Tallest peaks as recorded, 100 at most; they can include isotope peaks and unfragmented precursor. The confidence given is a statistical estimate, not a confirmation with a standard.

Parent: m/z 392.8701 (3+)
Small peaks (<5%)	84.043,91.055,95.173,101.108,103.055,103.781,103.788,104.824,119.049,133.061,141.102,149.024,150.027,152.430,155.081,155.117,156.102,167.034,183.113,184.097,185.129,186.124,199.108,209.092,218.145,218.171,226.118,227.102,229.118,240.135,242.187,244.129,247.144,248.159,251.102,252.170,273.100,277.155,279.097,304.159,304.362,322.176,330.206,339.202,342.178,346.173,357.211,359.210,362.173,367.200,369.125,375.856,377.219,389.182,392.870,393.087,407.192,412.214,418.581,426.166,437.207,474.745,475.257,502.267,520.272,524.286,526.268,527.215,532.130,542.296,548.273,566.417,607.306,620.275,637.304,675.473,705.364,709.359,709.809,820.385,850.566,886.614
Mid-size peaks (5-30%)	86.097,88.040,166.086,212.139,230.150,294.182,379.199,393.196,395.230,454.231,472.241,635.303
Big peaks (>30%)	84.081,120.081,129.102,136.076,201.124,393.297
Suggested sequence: DLKDYFTKF
Match confidence: very high
Could also be: none
Modifications: none
Theoretical neutral mass: 1175.5863 Da
Precursor mass error: +1.9 ppm
Share of listed intensity explained: 63%
Backbone bonds with an ion: 7 of 8
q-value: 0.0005
Organism: Homo sapiens
Neutral mass: 1175.588 Da
Ion assignments: 84.081 -> imm. K-NH3, 86.097 -> imm. L/I, 88.040 -> a1, 101.108 -> imm. K, 120.081 -> imm. F, 136.076 -> imm. Y, 166.086 -> y1, 201.124 -> a2, 212.139 -> internal TK-H2O, 229.118 -> b2, 230.150 -> internal TK, 242.187 -> internal LK, 244.129 -> internal KD, 251.102 -> internal DY-CO, 277.155 -> y2-NH3, 279.097 -> internal DY, 294.182 -> y2, 339.202 -> b3-H2O, 357.211 -> b3, 377.219 -> y3-H2O, 392.870 -> parent^3+, 395.230 -> y3, 407.192 -> internal KDY, 426.166 -> internal DYF, 454.231 -> b4-H2O, 472.241 -> b4, 474.745 -> y7^2+, 524.286 -> y4-H2O, 527.215 -> internal DYFT, 542.296 -> y4, 607.306 -> a5, 635.303 -> b5, 705.364 -> y5, 820.385 -> y6

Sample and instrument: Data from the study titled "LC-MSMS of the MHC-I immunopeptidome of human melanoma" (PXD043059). Organism(s): Homo sapiens. The sample: extract: MHC class I immunoprecipitated peptides. Peptides analyzed as is, no protease digest. Data were collected on orbitrap.